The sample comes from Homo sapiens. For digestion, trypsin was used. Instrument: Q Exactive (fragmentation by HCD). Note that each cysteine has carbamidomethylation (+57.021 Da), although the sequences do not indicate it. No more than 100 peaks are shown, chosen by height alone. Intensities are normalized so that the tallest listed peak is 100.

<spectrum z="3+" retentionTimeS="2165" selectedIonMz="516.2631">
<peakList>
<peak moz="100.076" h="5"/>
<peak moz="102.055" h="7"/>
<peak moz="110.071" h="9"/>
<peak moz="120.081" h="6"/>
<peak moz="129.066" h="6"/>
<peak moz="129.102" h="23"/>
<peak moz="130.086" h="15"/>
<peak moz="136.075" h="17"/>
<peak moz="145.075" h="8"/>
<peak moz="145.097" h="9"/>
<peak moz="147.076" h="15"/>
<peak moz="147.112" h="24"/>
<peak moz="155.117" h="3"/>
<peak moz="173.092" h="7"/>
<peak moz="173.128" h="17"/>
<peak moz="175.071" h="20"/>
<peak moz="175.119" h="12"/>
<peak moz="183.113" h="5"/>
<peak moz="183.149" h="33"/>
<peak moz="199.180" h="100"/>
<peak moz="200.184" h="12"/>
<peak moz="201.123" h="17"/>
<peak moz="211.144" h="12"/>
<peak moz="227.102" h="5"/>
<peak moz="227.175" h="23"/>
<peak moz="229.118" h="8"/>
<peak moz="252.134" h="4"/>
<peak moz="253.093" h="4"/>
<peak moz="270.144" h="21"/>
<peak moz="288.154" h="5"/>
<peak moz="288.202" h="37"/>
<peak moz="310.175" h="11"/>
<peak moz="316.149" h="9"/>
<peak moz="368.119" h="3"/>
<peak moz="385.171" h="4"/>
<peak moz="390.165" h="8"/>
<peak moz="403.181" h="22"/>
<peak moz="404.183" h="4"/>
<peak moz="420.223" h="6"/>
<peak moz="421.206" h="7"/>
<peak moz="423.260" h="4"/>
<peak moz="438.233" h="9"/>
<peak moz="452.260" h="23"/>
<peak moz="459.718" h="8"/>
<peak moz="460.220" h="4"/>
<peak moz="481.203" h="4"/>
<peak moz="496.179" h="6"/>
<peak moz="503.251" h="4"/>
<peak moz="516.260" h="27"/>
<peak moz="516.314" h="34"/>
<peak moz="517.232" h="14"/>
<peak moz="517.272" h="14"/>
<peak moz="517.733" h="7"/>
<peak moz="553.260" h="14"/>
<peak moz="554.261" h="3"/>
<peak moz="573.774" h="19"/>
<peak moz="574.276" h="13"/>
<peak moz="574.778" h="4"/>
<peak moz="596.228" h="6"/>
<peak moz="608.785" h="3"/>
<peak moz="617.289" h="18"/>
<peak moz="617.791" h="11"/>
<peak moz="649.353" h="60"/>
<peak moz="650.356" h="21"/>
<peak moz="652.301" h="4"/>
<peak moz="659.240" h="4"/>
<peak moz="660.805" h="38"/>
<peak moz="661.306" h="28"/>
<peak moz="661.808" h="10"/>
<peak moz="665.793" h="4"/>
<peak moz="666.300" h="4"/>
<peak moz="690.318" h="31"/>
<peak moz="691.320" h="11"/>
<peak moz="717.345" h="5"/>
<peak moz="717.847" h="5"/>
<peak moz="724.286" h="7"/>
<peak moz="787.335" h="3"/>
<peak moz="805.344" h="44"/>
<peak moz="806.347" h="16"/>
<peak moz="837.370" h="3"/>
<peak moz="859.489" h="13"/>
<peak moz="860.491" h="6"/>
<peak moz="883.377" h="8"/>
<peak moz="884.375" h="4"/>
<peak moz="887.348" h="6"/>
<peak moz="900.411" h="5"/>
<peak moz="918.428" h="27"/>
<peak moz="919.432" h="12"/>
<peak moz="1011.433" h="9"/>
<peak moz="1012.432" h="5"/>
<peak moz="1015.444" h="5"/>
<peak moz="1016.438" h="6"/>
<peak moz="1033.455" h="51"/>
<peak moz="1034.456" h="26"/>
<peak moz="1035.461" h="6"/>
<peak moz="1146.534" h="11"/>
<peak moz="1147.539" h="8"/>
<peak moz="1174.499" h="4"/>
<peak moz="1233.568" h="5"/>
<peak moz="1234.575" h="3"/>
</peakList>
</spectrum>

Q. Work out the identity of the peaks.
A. 147.112 y_1 +K, 310.175 y_2 +Y, 438.233 y_3 +Q, 553.260 y_4 +N[+0.9840], 690.318 y_5 +H, 805.344 y_6 +D, 918.428 y_7 +I, 459.718 y_7^2, 1033.455 y_8 +D, 1146.534 y_9 +L, 573.774 y_9^2, 1233.568 y_10 +S, 617.289 y_10^2, 660.805 y_11^2 +S, 717.345 y_12^2 +L, 227.175 b_2 +LL, 129.102 y_1-H2O, 130.086 y_1-NH3, 147.076 y_2-NH3^2, 420.223 y_3-H2O, 421.206 y_3-NH3, 787.335 y_6-H2O, 900.411 y_7-H2O, 1015.444 y_8-H2O, 1016.438 y_8-NH3, 199.180 a_2, 516.260 prec^3, 173.128 int(LS-CO), 175.071 int(SS), 183.113 int(LS-H2O), 201.123 int(LS), 229.118 int(LD), 253.093 int(DH), 270.144 int(LSS-H2O), 288.154 int(LSS), 316.149 int(SLD), 368.119 int(DHN[+0.9840]), 403.181 int(SSLD), 481.203 int(DIDH), 496.179 int(DHN[+0.9840]Q), 110.071 Imm-H, 136.075 Imm-Y, 200.184 a_2 isotope, 404.183 int(SSLD) isotope, 460.220 y_7^2 isotope, 554.261 y_4 isotope, 574.276 y_9^2 isotope, 574.778 y_9^2 2nd isotope, 617.791 y_10^2 isotope, 661.306 y_11^2 isotope, 661.808 y_11^2 2nd isotope, 691.320 y_5 isotope, 717.847 y_12^2 isotope, 806.347 y_6 isotope, 919.432 y_7 isotope, 1034.456 y_8 isotope, 1035.461 y_8 2nd isotope, 1147.539 y_9 isotope, 1234.575 y_10 isotope

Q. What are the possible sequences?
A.
* LLSSLDIDHN[+0.9840]QYK (99%)

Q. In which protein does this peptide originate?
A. Myosin-6 (MYH6, P13533), residues 747 to 759 (not unique: other genes encoding it, 1).

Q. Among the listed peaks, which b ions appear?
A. b2.

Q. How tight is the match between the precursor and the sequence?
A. The error is 0.0 ppm relative to the theoretical m/z of 516.2631.